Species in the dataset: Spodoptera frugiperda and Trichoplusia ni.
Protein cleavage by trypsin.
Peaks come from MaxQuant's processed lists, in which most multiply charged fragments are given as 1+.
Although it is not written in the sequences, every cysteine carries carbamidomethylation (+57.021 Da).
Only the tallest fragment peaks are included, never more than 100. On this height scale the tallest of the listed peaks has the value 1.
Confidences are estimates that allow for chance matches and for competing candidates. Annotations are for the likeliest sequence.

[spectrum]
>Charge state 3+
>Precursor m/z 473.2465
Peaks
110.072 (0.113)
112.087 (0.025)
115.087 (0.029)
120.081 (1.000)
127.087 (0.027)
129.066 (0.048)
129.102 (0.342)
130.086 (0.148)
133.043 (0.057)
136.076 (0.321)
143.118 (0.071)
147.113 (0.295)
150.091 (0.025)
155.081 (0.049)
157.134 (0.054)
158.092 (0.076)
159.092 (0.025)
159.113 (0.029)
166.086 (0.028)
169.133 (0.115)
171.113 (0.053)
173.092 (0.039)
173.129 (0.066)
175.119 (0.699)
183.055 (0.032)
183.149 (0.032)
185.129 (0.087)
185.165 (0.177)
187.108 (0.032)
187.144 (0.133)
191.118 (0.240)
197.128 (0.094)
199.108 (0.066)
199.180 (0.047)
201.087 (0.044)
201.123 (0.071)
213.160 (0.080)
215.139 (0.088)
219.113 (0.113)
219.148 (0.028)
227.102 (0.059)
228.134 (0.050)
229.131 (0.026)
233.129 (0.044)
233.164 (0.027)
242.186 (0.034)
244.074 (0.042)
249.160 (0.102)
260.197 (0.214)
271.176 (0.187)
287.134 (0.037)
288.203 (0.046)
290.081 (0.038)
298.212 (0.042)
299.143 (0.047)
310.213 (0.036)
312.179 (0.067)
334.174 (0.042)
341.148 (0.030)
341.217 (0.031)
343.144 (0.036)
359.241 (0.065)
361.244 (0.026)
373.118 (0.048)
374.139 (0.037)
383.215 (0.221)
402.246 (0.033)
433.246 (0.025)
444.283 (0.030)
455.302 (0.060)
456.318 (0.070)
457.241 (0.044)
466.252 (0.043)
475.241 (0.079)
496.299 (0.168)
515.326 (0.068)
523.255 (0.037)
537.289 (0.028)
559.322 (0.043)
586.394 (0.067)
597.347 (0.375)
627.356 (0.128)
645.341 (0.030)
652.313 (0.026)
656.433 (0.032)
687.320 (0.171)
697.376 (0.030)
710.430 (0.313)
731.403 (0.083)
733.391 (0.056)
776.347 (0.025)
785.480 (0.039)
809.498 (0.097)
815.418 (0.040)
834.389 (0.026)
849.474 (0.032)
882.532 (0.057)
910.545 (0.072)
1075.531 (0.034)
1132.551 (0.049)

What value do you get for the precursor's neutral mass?
1416.718 Da, where the mass equals 3 times (m/z − 1.00728).

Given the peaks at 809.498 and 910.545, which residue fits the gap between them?
A residue mass of 101.048, that of threonine (T), matches the observed gap of 101.047.

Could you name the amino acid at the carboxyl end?
R, that is, arginine.

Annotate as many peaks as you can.
175.12 y1 | 312.18 y2 | 383.22 y3 | 496.30 y4 | 597.35 y5 | 710.43 y6 | 809.50 y7 | 910.55 y8 | 219.11 b2 | 158.09 y1-NH3 | 191.12 a2 | 110.07 imm H | 112.09 imm R-NH3 | 120.08 imm F | 133.04 imm C(cam)

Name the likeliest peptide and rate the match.
FAECTVLTIAHR - confident, 99%

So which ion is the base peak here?
m/z 120.081 is imm F: the immonium ion of phenylalanine.

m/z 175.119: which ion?
The ion y1 gives the peak at m/z 175.119; it corresponds to the last residue (R), charge 1+.

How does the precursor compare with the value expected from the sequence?
The deviation from the calculated m/z of 473.2467 is -0.5 ppm.